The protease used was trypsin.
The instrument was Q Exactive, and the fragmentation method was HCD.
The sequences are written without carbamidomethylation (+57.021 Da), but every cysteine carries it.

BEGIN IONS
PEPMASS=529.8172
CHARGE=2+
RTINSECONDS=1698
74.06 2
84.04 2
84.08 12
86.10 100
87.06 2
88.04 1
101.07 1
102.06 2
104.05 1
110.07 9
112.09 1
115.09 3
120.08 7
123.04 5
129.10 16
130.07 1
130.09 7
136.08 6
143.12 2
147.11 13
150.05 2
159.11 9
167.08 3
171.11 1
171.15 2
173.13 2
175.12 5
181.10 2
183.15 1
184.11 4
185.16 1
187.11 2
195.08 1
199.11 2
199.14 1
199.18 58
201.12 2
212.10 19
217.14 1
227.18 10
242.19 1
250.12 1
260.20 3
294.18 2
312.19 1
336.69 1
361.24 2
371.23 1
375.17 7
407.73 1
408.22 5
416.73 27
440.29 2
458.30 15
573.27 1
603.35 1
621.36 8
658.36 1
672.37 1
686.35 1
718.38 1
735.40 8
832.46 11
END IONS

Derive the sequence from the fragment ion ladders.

A precursor at m/z 529.8172 with charge 2+ means a neutral mass of 1057.620 Da.

y-ion series, C-terminus onward, starting at 19.018 (water plus a proton):
y1 147.11: +128.09 = K
y2 260.20: +113.09 = L/I
y3 361.24: +101.04 = T
y4 458.30: +97.06 = P
y5 621.36: +163.06 = Y
y6 735.40: +114.04 = N
y7 832.46: +97.06 = P
From the final y ion to the whole peptide (MH+): 226.17 = perhaps L/I + L/I

Combined: (226.17 Da)PNYPTLK. These steps give only the mass of each gap. Mass does not tell L from I, so L stands for either.

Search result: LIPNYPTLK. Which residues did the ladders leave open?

- LI: calculated 226.168, observed 226.17
Its calculated mass is 1057.617 Da, and the precursor gives 1057.620.

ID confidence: 99%
Fragment assignments:
147.11 y(1) +K
260.20 y(2) +L
361.24 y(3) +T
458.30 y(4) +P
621.36 y(5) +Y
735.40 y(6) +N
832.46 y(7) +P
416.73 y(7)(2+)
227.18 b(2) +LI
129.10 y(1)-H2O
130.09 y(1)-NH3
242.19 y(2)-H2O
440.29 y(4)-H2O
603.35 y(5)-H2O
718.38 y(6)-NH3
407.73 y(7)-H2O(2+)
408.22 y(7)-NH3(2+)
199.18 a(2)
171.11 int. PT-CO
181.10 int. PT-H2O
184.11 int. PN-CO
199.11 int. PT
212.10 int. PN
294.18 int. PTL-H2O
312.19 int. PTL
375.17 int. PNY
573.27 int. PNYPT
686.35 int. PNYPTL
74.06 T immonium
84.08 K-NH3 immonium
86.10 L/I immonium
87.06 N immonium
136.08 Y immonium